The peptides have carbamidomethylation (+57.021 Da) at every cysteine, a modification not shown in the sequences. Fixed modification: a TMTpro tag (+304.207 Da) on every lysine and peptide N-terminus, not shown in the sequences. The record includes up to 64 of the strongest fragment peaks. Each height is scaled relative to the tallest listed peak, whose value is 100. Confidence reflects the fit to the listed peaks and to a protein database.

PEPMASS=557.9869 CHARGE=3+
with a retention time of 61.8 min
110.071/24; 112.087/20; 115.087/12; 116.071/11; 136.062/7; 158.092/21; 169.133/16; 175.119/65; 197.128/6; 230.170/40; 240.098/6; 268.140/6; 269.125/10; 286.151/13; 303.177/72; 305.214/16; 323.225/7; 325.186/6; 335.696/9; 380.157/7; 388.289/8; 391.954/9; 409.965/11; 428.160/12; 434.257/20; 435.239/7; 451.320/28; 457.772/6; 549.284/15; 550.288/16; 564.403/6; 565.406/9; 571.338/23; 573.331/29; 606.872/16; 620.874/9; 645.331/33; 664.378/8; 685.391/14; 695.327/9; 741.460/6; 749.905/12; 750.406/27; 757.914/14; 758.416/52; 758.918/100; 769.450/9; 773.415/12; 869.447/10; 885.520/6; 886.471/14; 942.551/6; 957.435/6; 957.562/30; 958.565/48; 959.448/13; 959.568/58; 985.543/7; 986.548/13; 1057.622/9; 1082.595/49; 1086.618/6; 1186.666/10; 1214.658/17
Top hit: ERPVQLGGVEQR (near certain)
Modified residues: only the fixed ones | Formula: C65[13C]7H123N21[15N]2O22 | Precursor mass error: +0.0 ppm | Matched intensity: 42% | Protein's organism: Homo sapiens | Observed mass: 1670.939 Da | Order taken from the database: none
Annotation: immonium R-NH3 at 112.087 | y1-NH3 at 158.092 | y1 at 175.119 | y2-NH3 at 286.151 | y2 at 303.177 | cleaved tag at 305.214 | internal PVQ at 325.186 | b3-NH3++ at 335.696 | b1 at 434.257 | b5++ at 457.772 | b8++ at 571.338 | b2-NH3 at 573.331 | b9++ at 620.874 | y6 at 645.331 | b10++ at 685.391 | y7 at 758.416 | b4-NH3 at 769.450 | y8-NH3 at 869.447 | y8 at 886.471 | y9 at 985.543 | y10 at 1082.595

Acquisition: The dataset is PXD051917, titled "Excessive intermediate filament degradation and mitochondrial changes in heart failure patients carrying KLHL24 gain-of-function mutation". The sample comes from Homo sapiens. Digested with trypsin. Spectra were acquired by HCD fragmentation; the instrument was Orbitrap Exploris 480.